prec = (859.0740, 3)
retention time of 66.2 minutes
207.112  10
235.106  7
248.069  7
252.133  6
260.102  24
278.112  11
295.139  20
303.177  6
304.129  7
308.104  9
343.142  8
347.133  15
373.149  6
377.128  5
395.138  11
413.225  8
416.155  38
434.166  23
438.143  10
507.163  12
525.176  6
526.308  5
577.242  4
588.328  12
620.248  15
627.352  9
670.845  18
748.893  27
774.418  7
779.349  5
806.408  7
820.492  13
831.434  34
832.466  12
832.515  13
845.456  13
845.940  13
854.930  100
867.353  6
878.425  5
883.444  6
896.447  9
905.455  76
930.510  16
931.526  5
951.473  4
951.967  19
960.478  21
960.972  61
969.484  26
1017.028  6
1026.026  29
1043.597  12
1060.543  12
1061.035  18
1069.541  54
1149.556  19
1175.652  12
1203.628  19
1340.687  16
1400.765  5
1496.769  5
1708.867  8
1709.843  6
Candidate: (carb)-SFC(cam)SLQTPDGVHC(cam)LVGFTLTHR
How sure: confident
Modifications: carbamylation on the N-terminus, carbamidomethylation on C3 and carbamidomethylation on C13; Elemental formula: C111H171N33O34S2; Calculated monoisotopic mass: 2574.2108 Da; Share of listed intensity explained: 68%; Protein: Arylamine N-acetyltransferase 1 (NAT1, P18440); Location: 221-242; Organism: Homo sapiens; Measured neutral mass: 2574.200 Da
Matched peaks: int C(cam)S 248.069, b2-H2O 260.102, b2 278.112, int FC(cam) 308.104, int FC(cam)S-H2O 377.128, int FC(cam)S 395.138, y3 413.225, b3 438.143, b4-H2O 507.163, b4 525.176, y4 526.308, b5-H2O 620.248, y5 627.352, y11++ 670.845, y13++ 748.893, y6 774.418, y14++ 806.408, y15++ 854.930, y16-H2O++ 896.447, y16++ 905.455, y8 930.510, y17-H2O++ 960.478, y17-NH3++ 960.972, y17++ 969.484, y18-H2O++ 1017.028, y18++ 1026.026, y9 1043.597, y19-H2O++ 1060.543, y19-NH3++ 1061.035, y19++ 1069.541, y20++ 1149.556, y10 1203.628, y11 1340.687, y13 1496.769, y15 1708.867

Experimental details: In terms of species, the sample is from Homo sapiens. Sample conditions: strain: BT-474; material: cultured breast cancer cells; extract: full proteome, hydrophilic strong anion exchange fractionation; fraction: 5. The protein sample was treated with trypsin for digestion. Note that fragmentation was by HCD.